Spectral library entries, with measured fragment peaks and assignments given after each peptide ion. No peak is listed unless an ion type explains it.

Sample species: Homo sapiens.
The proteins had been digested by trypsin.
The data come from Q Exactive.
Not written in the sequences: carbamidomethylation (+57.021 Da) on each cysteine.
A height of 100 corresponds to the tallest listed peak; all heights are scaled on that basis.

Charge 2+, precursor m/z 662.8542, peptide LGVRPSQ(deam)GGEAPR
1053.533,45 b11
1025.539,25 a11
982.497,50 b10
954.504,28 a10
899.424,100 y9
853.452,10 b9
802.369,13 y8
739.411,12 b7
715.339,21 y7
654.346,28 parent-NH3^2+
653.846,11 parent-H2O^2+
586.296,25 y6
519.753,19 y10-NH3^2+
426.283,41 b4
409.256,11 b4-NH3
398.289,10 a4
343.209,62 y3
326.184,14 y3-NH3
272.172,25 y2
255.146,87 y2-NH3
175.119,42 y1
171.113,14 b2
158.093,22 y1-NH3
157.098,17 internal GV
143.118,10 a2
129.103,47 internal GV-CO
112.087,25 immonium R-NH3
102.056,11 immonium E
Posterior probability: 0.99

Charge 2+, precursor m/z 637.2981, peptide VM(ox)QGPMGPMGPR
1027.479,81 y10
1010.457,51 y10-NH3
899.421,100 y9
842.402,66 y8
614.308,64 y6
557.289,41 y5
329.194,29 y3
312.166,22 y3-NH3
255.145,26 y2-NH3
247.112,58 b2
183.113,33 b2-CH4SO
175.119,66 y1
101.072,82 immonium Q
Posterior probability: 0.99

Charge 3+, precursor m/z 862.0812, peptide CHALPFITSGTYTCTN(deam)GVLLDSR
1236.589,25 y11
1135.542,19 y10
975.517,22 y9
874.465,17 y8
839.423,25 b7
759.439,42 y7
726.341,37 b6
603.351,28 y5
482.221,41 b4
377.179,20 y3
369.135,62 b3
358.211,13 internal LPF
298.098,46 b2
262.152,100 y2
245.128,17 y2-NH3
237.124,7 y4-NH3^2+
175.120,17 y1
136.076,58 immonium Y
120.081,20 immonium F
110.072,17 immonium H
Posterior probability: 0.99